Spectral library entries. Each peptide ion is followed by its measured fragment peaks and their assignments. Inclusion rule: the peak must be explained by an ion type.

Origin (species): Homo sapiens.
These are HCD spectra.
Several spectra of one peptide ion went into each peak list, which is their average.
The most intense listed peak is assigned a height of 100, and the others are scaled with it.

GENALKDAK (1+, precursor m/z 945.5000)
129.102, 14 (y1-H2O+); 186.087, 5 (internal NA); 187.071, 7 (b2+); 218.150, 10 (y2+)
242.186, 16 (internal LK); 244.129, 5 (internal KD); 299.171, 10 (internal NAL); 301.114, 26 (b3+)
315.166, 6 (y3-H2O+); 333.176, 20 (y3+); 344.156, 21 (a4+); 355.124, 4 (b4-NH3+)
357.213, 3 (internal LKD); 372.151, 92 (b4+); 428.250, 6 (internal ALKD); 443.261, 14 (y4-H2O+)
457.240, 32 (a5+); 461.272, 73 (y4+); 467.224, 4 (b5-H2O+); 468.209, 22 (b5-NH3+)
485.235, 51 (b5+); 574.356, 27 (y5+); 613.332, 10 (b6+); 645.395, 13 (y6+)
710.347, 20 (b7-H2O+); 711.338, 6 (b7-H2O+ isotope); 728.357, 100 (b7+); 759.437, 27 (y7+)
771.399, 10 (a8+); 782.371, 5 (b8-NH3+); 799.393, 62 (b8+); 927.491, 24 (p-H2O+)
928.480, 17 (p-NH3+)
Conf.: 99%

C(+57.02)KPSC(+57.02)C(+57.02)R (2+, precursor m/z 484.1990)
133.043, 11 (a1+); 175.119, 4 (y1+); 271.122, 18 (b2-H2O+); 272.106, 18 (b2-NH3+)
289.133, 9 (b2+); 335.149, 2 (y2+); 340.136, 7 (y5++); 404.184, 2 (y6++)
475.194, 2 (p-H2O++); 475.688, 2 (p-NH3++); 495.182, 2 (y3+); 582.213, 5 (y4+)
661.255, 3 (y5-H2O+); 662.241, 5 (y5-NH3+); 679.266, 100 (y5+)
Conf.: 99%